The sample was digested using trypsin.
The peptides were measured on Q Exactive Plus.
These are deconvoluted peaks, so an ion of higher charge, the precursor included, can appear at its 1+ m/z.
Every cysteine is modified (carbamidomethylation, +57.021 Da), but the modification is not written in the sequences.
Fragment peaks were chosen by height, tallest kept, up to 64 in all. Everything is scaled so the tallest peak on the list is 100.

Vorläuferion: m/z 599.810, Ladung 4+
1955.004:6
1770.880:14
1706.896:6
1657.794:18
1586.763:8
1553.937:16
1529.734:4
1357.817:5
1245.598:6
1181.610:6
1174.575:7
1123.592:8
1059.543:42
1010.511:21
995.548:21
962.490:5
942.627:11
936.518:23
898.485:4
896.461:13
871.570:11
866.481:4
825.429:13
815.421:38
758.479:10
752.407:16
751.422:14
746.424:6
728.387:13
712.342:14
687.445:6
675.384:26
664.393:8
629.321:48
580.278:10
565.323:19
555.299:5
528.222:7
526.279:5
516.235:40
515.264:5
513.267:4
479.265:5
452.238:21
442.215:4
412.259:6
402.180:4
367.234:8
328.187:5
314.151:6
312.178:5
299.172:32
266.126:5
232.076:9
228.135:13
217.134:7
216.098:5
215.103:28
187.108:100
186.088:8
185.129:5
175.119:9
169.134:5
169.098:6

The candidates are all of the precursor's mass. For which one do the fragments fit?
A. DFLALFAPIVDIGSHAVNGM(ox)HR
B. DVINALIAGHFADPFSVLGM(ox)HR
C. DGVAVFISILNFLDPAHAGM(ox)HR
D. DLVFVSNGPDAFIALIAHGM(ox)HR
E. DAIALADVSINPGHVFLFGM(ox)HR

Choose B, DVINALIAGHFADPFSVLGM(ox)HR.

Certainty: confident, 99%
Assigned peaks: 187.108 [a2], 629.321 [y5], 1059.543 [y9], 516.235 [y4], 815.421 [y7], 299.172 [int INA], 215.103 [b2], 452.238 [y4-CH4SO], 995.548 [y9-CH4SO], 565.323 [y5-CH4SO], 1657.794 [y15], 751.422 [y7-CH4SO], 1770.880 [y16], 728.387 [y6], 228.135 [int IN], 175.119 [y1], 186.088 [int NA], 1586.763 [y14], 664.393 [y6-CH4SO], 1174.575 [y10], 1245.598 [y11], 412.259 [int INAL], 1955.004 [y18], 1181.610 [y11-CH4SO], 266.126 [int AGH], 962.490 [y8], 312.178 [y2], 328.187 [b3], 185.129 [int AL], 1529.734 [y13], 513.267 [b5]